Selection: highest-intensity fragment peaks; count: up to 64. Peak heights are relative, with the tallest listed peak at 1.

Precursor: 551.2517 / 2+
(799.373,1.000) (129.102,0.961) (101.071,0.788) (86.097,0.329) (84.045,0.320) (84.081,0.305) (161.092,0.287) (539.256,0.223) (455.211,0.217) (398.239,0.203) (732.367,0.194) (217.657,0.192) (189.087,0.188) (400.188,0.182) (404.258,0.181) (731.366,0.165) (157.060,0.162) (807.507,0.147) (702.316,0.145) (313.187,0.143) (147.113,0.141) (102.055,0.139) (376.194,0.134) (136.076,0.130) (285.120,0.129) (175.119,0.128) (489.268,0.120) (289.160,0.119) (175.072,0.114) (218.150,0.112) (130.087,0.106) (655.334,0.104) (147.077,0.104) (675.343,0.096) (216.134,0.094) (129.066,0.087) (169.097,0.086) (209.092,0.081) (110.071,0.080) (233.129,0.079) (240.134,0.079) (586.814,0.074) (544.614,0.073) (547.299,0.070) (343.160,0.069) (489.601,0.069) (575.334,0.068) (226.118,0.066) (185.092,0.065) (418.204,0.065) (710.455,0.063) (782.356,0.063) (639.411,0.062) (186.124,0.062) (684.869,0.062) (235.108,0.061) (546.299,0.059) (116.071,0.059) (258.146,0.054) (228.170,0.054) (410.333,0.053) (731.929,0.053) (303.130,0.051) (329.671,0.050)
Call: SSQPYYNSR
Confidence: 99%
Mass error: +0.1 ppm; Explained intensity: 39%; Measured neutral mass: 1100.489 Da
Peak assignments: {"y6+": 799.37, "immonium Q": 101.07, "immonium Q-NH3": 84.05, "y4+": 539.26, "y7-H2O++": 455.21, "b4+": 400.19, "b2-H2O+": 157.06, "y5+": 702.32, "y3+": 376.19, "immonium Y": 136.08, "b3-H2O+": 285.12, "y1+": 175.12, "b2+": 175.07, "a2+": 147.08, "y6-NH3+": 782.36, "b3+": 303.13}

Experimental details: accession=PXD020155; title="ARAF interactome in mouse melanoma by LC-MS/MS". This one is from Mus musculus. The sample: strain: NRAS-mutated mouse melanoma cells; material: cultured melanoma cells; medium: HAM F-12 with 10% fetal bovine serum; extract: anti-ARAF immunoprecipitation, on-bead tryptic digest. Protein cleavage by trypsin. The instrument was Q Exactive HF-X, and the fragmentation method was HCD.